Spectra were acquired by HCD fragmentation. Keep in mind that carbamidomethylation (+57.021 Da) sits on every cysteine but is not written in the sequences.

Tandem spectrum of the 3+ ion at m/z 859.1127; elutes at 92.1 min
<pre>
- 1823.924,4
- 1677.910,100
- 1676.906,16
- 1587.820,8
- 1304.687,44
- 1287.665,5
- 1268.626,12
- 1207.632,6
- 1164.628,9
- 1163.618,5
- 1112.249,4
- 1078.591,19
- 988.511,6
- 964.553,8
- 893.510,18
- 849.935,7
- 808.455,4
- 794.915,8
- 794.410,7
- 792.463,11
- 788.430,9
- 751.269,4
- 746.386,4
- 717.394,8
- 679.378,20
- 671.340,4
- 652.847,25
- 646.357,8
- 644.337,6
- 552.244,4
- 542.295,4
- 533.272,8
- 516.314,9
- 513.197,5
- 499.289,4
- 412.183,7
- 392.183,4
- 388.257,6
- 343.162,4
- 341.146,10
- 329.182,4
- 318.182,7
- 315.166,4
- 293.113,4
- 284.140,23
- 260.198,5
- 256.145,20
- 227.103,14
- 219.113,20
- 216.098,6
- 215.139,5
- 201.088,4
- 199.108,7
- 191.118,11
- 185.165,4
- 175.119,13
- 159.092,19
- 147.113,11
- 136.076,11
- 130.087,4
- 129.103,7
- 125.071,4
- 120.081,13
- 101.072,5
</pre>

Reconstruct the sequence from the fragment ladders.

Precursor at m/z 859.1127 and 3+, hence neutral mass 2574.316 Da.

Start at 19.018 (water plus a proton) and follow the y series from the C-terminus:
y1 147.113: +128.095 = K
y2 260.198: +113.085 = L/I
y3 388.257: +128.059 = Q
y4 516.314: +128.057 = Q
y5 679.378: +163.064 = Y
y6 792.463: +113.085 = L/I
y7 893.510: +101.047 = T
y8 964.553: +71.043 = A
y9 1078.591: +114.038 = N
y10 1207.632: +129.041 = E
y11 1304.687: +97.055 = P
y13 1587.820: +283.133 = perhaps P + W (order unknown)
Delta (MH+ - last y): 987.50 = an unread stretch

b series from the N-terminal end, starting value H+ (1.007):
b2 219.113: +218.106 = perhaps A + F (order unknown)
b3 318.182: +99.069 = V
b5 533.272: +215.090 = perhaps N + T, or Q + S (order unknown)
b6 646.357: +113.085 = L/I
b7 717.394: +71.037 = A
b8 788.430: +71.036 = A
b10 988.511: +200.081 = perhaps A + E (order unknown)

These singly charged ions give only part of the sequence: (218.106 Da)V(215.090 Da)LAA(200.081 Da)(283.133 Da)PENATLYQQLK. L is written for L/I.

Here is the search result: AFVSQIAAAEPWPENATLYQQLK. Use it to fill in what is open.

- AF: calculated 218.106, observed 218.106
- SQ: calculated 215.091, observed 215.090
- AE: calculated 200.080, observed 200.081
- PW: calculated 283.132, observed 283.133
Its calculated mass is 2574.312 Da, and the precursor gives 2574.316.

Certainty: 99%
Ion assignments:
ion	m/z
immonium Q	101.072
immonium F	120.081
y1-H2O	129.103
y1-NH3	130.087
immonium Y	136.076
y1	147.113
immonium W	159.092
a2	191.118
internal EP-CO	199.108
internal AE	201.088
internal TL	215.139
internal SQ	216.098
b2	219.113
internal EP	227.103
internal PW-CO	256.145
y2	260.198
internal PW	284.140
internal VSQ	315.166
b3	318.182
internal SQI	329.182
internal PEN	341.146
internal AAAE	343.162
y3	388.257
internal PENA	412.183
y4-NH3	499.289
y4	516.314
b5	533.272
y11-NH3++	644.337
b6	646.357
y11++	652.847
y5	679.378
b7	717.394
b8	788.430
y6	792.463
y13++	794.410
y13++ isotope	794.915
y14-H2O++	849.935
y7	893.510
y8	964.553
b10	988.511
y9	1078.591
y10	1207.632
y11-NH3	1287.665
y11	1304.687
y13	1587.820